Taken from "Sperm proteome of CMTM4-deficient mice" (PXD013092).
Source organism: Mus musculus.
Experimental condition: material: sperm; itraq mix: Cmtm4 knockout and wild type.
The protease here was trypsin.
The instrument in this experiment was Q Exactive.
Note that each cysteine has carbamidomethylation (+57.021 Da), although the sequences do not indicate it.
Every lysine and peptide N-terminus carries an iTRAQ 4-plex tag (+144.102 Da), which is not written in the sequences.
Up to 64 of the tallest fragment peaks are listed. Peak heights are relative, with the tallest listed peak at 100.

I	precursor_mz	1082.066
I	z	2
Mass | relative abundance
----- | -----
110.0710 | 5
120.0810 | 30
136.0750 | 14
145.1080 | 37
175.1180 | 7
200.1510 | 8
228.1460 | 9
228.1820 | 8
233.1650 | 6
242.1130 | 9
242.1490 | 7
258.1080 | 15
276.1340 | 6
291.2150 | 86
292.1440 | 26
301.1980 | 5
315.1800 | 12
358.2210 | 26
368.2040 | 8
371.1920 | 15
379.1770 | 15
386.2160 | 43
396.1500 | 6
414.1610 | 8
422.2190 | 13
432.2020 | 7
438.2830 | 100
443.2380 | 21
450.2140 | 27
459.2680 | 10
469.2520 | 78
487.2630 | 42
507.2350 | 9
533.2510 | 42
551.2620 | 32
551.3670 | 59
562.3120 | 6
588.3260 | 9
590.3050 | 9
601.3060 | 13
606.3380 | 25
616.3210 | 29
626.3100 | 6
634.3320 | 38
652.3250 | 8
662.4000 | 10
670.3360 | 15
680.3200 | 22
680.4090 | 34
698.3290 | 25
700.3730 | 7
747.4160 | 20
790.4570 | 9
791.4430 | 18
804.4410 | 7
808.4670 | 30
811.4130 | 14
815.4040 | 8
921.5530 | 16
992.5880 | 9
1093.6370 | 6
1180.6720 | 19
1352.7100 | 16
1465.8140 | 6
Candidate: M[Oxidation]SATFIGN[Deamidated]STAIQELFK [almost certain, 98%]
Mods: oxidation on M1 and deamidation on N8 | Chemical formula: C91[13C]6H155N21[15N]2O30S | Share of listed intensity explained: 72% | Bond coverage: 15 of 16 | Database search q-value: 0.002 | Measured neutral mass: 2162.117 Da
Fragment matches: 438.2830 y2; 291.2150 y1; 551.3670 y3; 386.2160 b3-64; 487.2630 b4-64; 533.2510 b4-18; 634.3320 b5-64; 145.1080 tag ion; 680.4090 y4; 551.2620 b4; 808.4670 y5; 120.0810 imm F; 450.2140 b3; 292.1440 b1; 698.3290 b5; 680.3200 b5-18; 747.4160 b6-64; 1180.6720 y9; 791.4430 y5-17; 921.5530 y6; 1352.7100 y11; 670.3360 a5; 379.1770 b2; 258.1080 internal-QE; 371.1920 internal-IQE; 811.4130 b6; 422.2190 a3; 315.1800 b2-64; 662.4000 y4-18; 992.5880 y7; 790.4570 y5-18; 242.1490 internal-IQ; 804.4410 b7-64; 432.2020 b3-18; 1465.8140 y12; 1093.6370 y8